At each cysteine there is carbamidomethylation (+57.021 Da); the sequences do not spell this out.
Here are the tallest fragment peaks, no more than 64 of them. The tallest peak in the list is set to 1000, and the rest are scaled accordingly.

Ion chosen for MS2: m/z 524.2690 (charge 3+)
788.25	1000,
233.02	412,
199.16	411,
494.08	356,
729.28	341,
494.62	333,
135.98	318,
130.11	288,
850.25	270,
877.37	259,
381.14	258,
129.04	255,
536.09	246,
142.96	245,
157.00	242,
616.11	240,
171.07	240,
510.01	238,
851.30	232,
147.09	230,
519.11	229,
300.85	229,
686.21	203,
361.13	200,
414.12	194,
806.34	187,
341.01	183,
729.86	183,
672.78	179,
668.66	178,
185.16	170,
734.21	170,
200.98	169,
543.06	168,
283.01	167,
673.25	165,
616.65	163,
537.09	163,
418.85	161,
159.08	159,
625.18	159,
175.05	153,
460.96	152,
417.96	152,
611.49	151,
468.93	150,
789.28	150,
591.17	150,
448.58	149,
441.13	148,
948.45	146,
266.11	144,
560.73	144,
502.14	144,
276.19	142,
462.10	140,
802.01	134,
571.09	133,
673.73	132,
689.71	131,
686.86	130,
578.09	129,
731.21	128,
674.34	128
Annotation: 147.09 y1, 159.08 imm W, 199.16 a2, 276.19 y2, 361.13 b6(2+), 494.08 y7(2+), 591.17 y4, 616.65 y9(2+), 672.78 y10(2+), 729.28 y11(2+)
Match: LLIDEHKMEWEK
Match confidence: 0.99
Other contenders: nothing close
Mods: none
Molecular formula: C71H111N17O21S
Monoisotopic mass: 1569.7861 Da
Share of listed intensity explained: 17%
Backbone bonds with an ion: 8 of 11
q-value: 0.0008
Source protein: Alpha-1,4 glucan phosphorylase (Tery_0218, Q119W7)
Location: 352-363
Protein's organism: Trichodesmium erythraeum
Observed mass: 1569.785 Da
Order taken from the database: D4-E5, K7-M8, E9-W10

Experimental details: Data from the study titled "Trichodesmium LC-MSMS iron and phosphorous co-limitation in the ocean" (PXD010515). Derived from Trichodesmium erythraeum IMS101. The sample: strain: IMS101. Protein cleavage by trypsin. Which instrument? Orbitrap Fusion. The fragment scans are low resolution (about ±0.5 m/z).